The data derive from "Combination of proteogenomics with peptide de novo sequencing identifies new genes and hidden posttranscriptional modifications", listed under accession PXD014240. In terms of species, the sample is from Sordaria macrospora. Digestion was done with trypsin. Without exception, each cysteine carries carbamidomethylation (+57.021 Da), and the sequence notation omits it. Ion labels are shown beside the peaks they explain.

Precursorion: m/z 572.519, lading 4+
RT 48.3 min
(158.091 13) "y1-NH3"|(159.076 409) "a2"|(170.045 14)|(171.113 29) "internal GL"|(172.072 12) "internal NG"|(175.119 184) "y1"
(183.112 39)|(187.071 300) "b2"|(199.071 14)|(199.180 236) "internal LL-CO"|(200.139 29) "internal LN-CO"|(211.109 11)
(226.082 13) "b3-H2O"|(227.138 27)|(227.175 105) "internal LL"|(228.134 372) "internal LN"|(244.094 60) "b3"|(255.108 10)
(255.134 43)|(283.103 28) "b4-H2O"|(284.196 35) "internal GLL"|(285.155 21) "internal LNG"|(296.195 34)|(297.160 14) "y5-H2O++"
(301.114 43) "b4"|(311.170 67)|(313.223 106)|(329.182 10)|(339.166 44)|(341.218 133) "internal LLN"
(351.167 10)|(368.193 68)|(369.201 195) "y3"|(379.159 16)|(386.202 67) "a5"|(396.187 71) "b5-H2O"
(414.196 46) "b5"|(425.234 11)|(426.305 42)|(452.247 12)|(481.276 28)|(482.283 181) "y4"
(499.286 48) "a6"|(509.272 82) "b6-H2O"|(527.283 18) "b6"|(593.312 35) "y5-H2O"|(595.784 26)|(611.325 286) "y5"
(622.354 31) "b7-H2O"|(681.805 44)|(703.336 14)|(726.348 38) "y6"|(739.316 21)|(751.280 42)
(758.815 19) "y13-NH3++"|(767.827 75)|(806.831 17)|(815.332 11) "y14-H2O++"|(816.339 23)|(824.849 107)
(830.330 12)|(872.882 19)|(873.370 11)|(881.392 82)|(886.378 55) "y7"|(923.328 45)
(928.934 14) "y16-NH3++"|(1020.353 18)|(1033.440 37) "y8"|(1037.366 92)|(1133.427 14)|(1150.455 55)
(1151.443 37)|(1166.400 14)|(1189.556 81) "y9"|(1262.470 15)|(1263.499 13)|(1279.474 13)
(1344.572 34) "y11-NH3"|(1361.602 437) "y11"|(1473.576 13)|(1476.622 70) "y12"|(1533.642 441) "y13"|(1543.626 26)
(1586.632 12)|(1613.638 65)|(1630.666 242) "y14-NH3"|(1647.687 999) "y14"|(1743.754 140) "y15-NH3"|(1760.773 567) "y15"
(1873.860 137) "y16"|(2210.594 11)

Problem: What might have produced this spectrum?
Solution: GEGGLLLNGDGDRFCDELGHR
How sure: firm

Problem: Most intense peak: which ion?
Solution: The ion at m/z 1647.687 is y14, corresponding to the last 14 residues (NGDGDRFCDELGHR), charge 1+.

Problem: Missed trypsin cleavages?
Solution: 1; cleavage was missed after R13.

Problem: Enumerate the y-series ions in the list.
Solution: y1, y3, y4, y5, y6, y7, y8, y9, y11, y12, y13, y14, y15 and y16.

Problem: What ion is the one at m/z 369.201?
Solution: mz=369.201; ion=y3; description=the last 3 residues (GHR), charge 1+